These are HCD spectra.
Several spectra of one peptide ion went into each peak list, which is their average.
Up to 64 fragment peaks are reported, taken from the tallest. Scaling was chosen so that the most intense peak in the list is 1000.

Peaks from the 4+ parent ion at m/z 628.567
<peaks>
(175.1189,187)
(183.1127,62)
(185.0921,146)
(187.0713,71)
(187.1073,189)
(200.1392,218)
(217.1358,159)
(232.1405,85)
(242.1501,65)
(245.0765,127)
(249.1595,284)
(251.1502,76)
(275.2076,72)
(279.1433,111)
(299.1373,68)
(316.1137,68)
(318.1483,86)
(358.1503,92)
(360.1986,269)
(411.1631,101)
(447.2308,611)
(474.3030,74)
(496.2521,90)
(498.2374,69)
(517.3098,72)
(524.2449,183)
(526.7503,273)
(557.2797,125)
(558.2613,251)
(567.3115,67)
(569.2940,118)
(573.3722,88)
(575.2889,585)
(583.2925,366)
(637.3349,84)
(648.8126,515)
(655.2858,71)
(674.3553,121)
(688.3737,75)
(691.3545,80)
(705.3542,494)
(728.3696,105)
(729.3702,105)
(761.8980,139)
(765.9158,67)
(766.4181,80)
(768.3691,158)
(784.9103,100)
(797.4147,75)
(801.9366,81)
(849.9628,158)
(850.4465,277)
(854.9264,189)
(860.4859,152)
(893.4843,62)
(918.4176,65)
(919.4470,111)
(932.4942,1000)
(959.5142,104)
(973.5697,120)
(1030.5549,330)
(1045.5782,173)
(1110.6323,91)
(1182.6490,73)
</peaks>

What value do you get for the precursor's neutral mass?
2510.239 Da, found by subtracting 1.00728 from the m/z and multiplying the difference by 4.

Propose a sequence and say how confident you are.
LRALC[Carbamidomethyl]DEHGIMLIADEVQSGAGR
Confidence in the match: 99%
Also possible: n/a

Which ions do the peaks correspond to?
- 175.12: y_1
- 232.14: y_2
- 360.20: y_4
- 447.23: y_5
- 575.29: y_6
- 674.36: y_7
- 918.42: y_9
- 729.37: b_6
- 498.24: b_8++
- 526.75: b_9++
- 583.29: b_10++
- 648.81: b_11++
- 705.35: b_12++
- 761.90: b_13++
- 797.41: b_14++
- 854.93: b_15++
- 919.45: b_16++
- 557.28: y_6-H2O
- 558.26: y_6-NH3
- 279.14: y_6-H2O++
- 187.07: internal AD
- 245.08: internal DE
- 316.11: internal ADE

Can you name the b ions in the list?
b6, b8, b9, b10, b11, b12, b13, b14, b15 and b16.

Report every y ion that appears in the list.
y1, y2, y4, y5, y6, y7 and y9.